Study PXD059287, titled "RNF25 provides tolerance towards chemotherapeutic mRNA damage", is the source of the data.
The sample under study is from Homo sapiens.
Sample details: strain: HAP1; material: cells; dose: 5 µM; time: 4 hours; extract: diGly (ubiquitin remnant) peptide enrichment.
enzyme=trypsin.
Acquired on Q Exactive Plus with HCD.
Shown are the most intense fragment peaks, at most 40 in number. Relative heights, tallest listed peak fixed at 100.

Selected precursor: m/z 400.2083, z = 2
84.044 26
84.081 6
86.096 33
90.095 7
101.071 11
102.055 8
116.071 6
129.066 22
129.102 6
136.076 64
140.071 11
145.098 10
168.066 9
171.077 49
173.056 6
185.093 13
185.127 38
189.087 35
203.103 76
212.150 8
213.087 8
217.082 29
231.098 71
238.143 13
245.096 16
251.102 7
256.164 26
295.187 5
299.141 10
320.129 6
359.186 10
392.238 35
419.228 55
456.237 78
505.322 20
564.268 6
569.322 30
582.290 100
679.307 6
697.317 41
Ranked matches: {"TEIPM(ox)GK(+8)": "firm"}
PTMs: oxidation on M5 and a heavy SILAC label on K7 | Elemental formula: C27[13C]6H58N6[15N]2O12S | Calculated monoisotopic mass: 798.4037 Da | Precursor error: -2.1 ppm | Intensity explained: 40% | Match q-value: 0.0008 | Source protein: Lipoyl synthase, mitochondrial (LIAS, O43766) | Protein's organism: Homo sapiens | Order not shown by the fragments: T1-E2, G6-K7
Peak assignments: y4 at 456.237 | a2 at 203.103 | b2 at 231.098 | y4-CH4SO at 392.238 | immonium L/I at 86.096 | y5 at 569.322 | immonium E-H2O at 84.044 | y5-CH4SO at 505.322 | y3 at 359.186 | immonium E at 102.055 | y2 at 212.150 | b2-H2O at 213.087 | y3-CH4SO at 295.187